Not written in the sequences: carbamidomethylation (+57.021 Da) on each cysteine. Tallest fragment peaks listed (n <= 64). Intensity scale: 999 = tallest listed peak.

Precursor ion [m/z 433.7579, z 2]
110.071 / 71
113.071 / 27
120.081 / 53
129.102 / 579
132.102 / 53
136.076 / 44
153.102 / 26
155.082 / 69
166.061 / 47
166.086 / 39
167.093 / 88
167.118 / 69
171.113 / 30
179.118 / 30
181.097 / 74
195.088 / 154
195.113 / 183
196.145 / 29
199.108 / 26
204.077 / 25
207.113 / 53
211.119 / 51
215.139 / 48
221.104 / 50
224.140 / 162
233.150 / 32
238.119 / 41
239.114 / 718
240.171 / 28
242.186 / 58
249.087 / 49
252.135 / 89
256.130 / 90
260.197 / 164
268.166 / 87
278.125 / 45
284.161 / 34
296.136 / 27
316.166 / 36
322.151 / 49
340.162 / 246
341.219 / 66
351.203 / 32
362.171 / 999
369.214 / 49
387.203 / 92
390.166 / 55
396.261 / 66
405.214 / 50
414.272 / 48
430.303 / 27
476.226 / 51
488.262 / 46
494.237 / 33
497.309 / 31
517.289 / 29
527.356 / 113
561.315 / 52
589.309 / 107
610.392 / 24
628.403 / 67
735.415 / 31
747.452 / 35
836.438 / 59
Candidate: THTPGLKL 99%
Modifications: none
Formula: C39H67N11O11
Explained intensity: 38%
From protein: 2-oxoisovalerate dehydrogenase subunit beta, mitochondrial (bckd-1b, Q93619)
Location: 179-186
Organism: Caenorhabditis elegans
Fragment ions: 239.114 is b2, 340.162 is b3, 260.197 is y2, 527.356 is y5, 589.309 is b6-H2O, 256.130 is int(TPG), 268.166 is int(PGL), 110.071 is H immonium, 628.403 is y6, 396.261 is int(PGLK), 242.186 is y2-H2O, 132.102 is y1, 211.119 is a2, 476.226 is b5-H2O, 221.104 is b2-H2O, 369.214 is int(TPGL), 322.151 is b3-H2O, 238.119 is int(TPG-H2O), 747.452 is y7-H2O, 494.237 is b5, 735.415 is b7, 430.303 is y4, 610.392 is y6-H2O

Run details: Origin (species): Caenorhabditis elegans. Recorded for this sample: strain: syp-4::ha(ie29); gfp::cosa-1(meIs8); genotype: HA-tagged SYP-4, GFP-tagged COSA-1; material: meiotic nuclei from germline; time: young adult (48 hours after L1); medium: peptone-enriched nematode growth medium with E. coli OP50; treatment: bait: anti-HA antibody (SYP-4::HA); extract: anti-HA immunoprecipitation, in-gel digestion. Digest: chymotrypsin.